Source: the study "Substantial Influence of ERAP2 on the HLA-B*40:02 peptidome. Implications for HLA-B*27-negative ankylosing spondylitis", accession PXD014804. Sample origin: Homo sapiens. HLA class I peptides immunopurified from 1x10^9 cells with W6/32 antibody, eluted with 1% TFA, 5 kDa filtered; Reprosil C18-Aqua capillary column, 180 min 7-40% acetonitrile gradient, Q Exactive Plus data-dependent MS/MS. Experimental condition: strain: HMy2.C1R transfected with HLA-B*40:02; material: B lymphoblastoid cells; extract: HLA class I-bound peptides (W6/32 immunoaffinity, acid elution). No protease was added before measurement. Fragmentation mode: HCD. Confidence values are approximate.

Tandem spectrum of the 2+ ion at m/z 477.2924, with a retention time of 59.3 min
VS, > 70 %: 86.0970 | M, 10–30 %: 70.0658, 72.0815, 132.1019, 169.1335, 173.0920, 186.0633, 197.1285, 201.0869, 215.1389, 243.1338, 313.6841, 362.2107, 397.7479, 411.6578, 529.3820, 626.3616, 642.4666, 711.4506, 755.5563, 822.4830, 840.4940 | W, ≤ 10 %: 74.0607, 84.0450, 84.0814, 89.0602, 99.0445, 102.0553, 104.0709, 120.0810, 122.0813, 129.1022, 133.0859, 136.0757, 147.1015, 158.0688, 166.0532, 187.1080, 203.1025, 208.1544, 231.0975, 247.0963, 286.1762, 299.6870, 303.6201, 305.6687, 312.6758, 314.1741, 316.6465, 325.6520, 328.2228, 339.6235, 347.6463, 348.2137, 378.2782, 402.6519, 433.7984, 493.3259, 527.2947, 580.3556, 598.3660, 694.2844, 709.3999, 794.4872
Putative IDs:
1. IEQRVPVL (very strong, 99%)
Modified residues: none
Calculated monoisotopic mass: 952.5706 Da
Error: -0.3 ppm
Matched intensity: 57%
Protein's organism: Homo sapiens
Order taken from the database: Q3-R4
Ion assignments: 70.07 Imm-P; 72.08 Imm-V; 84.05 Imm-E-H2O; 86.10 Imm-L/I; 102.06 Imm-E; 132.10 y1; 169.13 internal VP-CO; 197.13 internal VP; 215.14 a2; 243.13 b2; 313.68 b5²⁺; 328.22 y3; 362.21 b6²⁺; 527.29 b4; 598.37 a5; 626.36 b5; 711.45 y6; 794.49 a7; 822.48 b7; 840.49 y7